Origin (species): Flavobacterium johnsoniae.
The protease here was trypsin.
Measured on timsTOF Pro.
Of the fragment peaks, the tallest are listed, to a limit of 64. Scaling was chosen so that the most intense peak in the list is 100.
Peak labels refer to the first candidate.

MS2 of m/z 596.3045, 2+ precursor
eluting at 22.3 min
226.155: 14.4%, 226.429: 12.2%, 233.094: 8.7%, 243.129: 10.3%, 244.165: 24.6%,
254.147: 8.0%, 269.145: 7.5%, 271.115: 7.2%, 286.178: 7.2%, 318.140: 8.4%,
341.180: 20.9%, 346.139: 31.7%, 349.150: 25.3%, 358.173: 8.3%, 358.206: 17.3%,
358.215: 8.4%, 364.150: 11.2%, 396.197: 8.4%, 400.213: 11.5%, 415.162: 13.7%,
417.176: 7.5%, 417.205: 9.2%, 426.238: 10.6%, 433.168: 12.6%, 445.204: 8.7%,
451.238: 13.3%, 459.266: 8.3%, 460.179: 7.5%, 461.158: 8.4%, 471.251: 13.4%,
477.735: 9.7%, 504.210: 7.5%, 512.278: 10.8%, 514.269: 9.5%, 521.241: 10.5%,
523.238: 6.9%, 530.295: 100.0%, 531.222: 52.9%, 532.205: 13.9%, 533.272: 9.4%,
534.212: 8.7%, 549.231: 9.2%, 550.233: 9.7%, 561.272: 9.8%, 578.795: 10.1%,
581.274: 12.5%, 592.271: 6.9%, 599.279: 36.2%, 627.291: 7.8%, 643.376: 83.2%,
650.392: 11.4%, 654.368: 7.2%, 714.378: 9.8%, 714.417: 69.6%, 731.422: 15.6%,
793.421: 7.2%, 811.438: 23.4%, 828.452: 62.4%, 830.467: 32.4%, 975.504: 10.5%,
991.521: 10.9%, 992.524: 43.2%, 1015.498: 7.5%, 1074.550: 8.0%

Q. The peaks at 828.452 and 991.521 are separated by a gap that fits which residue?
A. Measured gap 163.069 versus residue mass 163.063: a match to tyrosine (Y).

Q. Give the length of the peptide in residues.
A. The peptide is 11 residues long.

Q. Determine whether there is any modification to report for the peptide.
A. No modification to report.

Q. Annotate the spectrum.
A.
mz,ion
244.165,y2 +PK
358.206,y3 +N
530.295,y5 +AT
643.376,y6 +I
714.417,y7 +A
828.452,y8 +N
991.521,y9 +Y
364.150,b3 +EAY
549.231,b5 +NA
226.155,y2-18
341.180,y3-17
512.278,y5-18
811.438,y8-17
346.139,b3-18
460.179,b4-18
461.158,b4-17
531.222,b5-18
532.205,b5-17
286.178,internal-IAT
349.150,internal-AYN

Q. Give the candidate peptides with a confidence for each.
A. EAYNAIATNPK
Estimated confidence: 0.99
Other contenders: none close

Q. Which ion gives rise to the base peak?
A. m/z 530.295 = y5; the last 5 residues (ATNPK), charge 1+.

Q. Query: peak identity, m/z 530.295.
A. m/z 530.295 is identified as y5, representing the last 5 residues (ATNPK), charge 1+.

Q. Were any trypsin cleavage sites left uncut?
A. Zero missed sites.

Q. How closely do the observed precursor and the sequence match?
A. With a calculated m/z of 596.3039, the error comes to +1.1 ppm.